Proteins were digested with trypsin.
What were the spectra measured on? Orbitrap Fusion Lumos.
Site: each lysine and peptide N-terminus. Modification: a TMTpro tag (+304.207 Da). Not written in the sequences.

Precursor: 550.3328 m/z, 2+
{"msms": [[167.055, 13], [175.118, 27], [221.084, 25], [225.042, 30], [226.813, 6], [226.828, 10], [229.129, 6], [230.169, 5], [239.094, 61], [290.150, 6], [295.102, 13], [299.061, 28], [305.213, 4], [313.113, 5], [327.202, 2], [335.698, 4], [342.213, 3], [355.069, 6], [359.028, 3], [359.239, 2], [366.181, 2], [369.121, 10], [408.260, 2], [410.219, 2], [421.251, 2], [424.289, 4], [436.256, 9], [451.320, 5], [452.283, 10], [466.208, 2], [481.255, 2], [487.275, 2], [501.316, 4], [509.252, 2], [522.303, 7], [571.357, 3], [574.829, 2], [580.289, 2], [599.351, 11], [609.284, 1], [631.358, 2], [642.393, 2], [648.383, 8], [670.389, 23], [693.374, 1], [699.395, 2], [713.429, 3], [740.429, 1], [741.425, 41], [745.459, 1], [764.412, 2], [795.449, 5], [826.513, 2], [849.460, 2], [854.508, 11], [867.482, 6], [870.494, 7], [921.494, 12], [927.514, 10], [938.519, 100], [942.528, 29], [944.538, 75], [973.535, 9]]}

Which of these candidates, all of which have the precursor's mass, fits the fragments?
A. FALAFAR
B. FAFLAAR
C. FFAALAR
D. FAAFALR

Answer: C

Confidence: 98%
Identified fragments:
* 175.118 = y1 +R
* 359.239 = y3 +LA
* 501.316 = y5 +AA
* 648.383 = y6 +F
* 452.283 = b1 +F
* 599.351 = b2 +F
* 670.389 = b3 +A
* 741.425 = b4 +A
* 854.508 = b5 +L
* 229.129 = y2-NH3
* 342.213 = y3-NH3
* 631.358 = y6-NH3
* 424.289 = a1
* 571.357 = a2
* 642.393 = a3
* 713.429 = a4
* 826.513 = a5
* 290.150 = FAA internal
* 327.202 = AALA internal
* 305.213 = tag ion